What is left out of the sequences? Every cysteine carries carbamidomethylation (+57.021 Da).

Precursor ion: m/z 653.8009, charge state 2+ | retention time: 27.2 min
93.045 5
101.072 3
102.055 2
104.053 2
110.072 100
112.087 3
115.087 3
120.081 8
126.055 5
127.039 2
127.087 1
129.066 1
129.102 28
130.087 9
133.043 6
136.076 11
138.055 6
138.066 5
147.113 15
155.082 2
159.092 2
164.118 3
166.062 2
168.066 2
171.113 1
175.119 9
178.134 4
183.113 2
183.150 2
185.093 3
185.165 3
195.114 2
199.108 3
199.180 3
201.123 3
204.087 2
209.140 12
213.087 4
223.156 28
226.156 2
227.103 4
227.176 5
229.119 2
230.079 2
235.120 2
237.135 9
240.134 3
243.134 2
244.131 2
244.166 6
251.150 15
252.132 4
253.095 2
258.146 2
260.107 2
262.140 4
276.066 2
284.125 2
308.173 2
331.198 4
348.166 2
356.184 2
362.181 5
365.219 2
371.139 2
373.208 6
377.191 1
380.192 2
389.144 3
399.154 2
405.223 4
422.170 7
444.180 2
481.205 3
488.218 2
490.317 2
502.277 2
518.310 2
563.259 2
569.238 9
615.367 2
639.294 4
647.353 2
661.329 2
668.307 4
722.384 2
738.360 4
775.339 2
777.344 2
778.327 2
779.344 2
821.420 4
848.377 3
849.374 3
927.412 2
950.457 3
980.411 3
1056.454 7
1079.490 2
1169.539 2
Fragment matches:
147.113  y1 +K
262.140  y2 +D
422.170  y3 +C
569.238  y4 +F
668.307  y5 +V
927.412  y7 +MQ
1056.454  y8 +E
1169.539  y9 +I
251.150  b2 +HI
380.192  b3 +E
639.294  b5 +MQ
738.360  b6 +V
129.102  y1-H2O
130.087  y1-NH3
244.131  y2-H2O
779.344  y6-NH3
362.181  b3-H2O
223.156  a2
243.134  int(IE)
260.107  int(MQ)
276.066  int(CD)
488.218  int(EMQV)
101.072  immonium Q
102.055  immonium E
104.053  immonium M
110.072  immonium H
120.081  immonium F
133.043  immonium C(cam)
Proposed peptides: {"HIEMQVFCDK": "near certain"}
Mods: only the fixed ones
Theoretical neutral mass: 1305.5846 Da
Intensity explained: 55%
Backbone bonds with an ion: 8 of 9
Measured neutral mass: 1305.587 Da
Order not fixed by the main ion series: M4-Q5

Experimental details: Sample: Trichuris suis. Proteolytic enzyme: trypsin. The mass spectrometer was Q Exactive.